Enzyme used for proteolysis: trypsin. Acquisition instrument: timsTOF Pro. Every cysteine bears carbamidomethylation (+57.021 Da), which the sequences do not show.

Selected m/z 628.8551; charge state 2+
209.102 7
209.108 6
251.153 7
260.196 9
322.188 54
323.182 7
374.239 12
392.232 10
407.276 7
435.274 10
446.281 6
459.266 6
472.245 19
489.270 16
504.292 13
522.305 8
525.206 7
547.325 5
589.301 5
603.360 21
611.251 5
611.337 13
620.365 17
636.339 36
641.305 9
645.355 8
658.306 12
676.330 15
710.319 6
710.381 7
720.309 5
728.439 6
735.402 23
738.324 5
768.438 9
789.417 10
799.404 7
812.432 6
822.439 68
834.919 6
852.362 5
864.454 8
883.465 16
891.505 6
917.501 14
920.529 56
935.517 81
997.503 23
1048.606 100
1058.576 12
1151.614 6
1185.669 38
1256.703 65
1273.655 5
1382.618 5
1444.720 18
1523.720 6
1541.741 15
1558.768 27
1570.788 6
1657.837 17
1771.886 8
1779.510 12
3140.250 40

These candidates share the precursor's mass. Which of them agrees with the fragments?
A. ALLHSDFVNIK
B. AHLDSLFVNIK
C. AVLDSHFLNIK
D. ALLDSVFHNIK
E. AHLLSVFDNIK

AHLLSVFDNIK, labeled E. Matches among the b and y ions: 10 for A, 10 for B, 5 for C, 5 for D and 16 for E.

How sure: confident
Peak labels:
ion	m/z
b2	209.102
y2	260.196
b3	322.188
y3	374.239
a4	407.276
b4	435.274
y8-H2O++	459.266
y4-NH3	472.245
y4	489.270
b5-H2O	504.292
b5	522.305
b6-H2O	603.360
y5	636.339
y6	735.402
b7	768.438
y7	822.439
b8	883.465
y8-H2O	917.501
y8	935.517
b9	997.503
y9	1048.606
y10	1185.669
precursor	1256.703
Another precursor seems to contribute: INVNGNDTHPIYTWLK [z=3] - y4 547.325, y7 920.529, y10 1273.655, y12 1444.720, y13 1558.768, y14 1657.837, y15 1771.886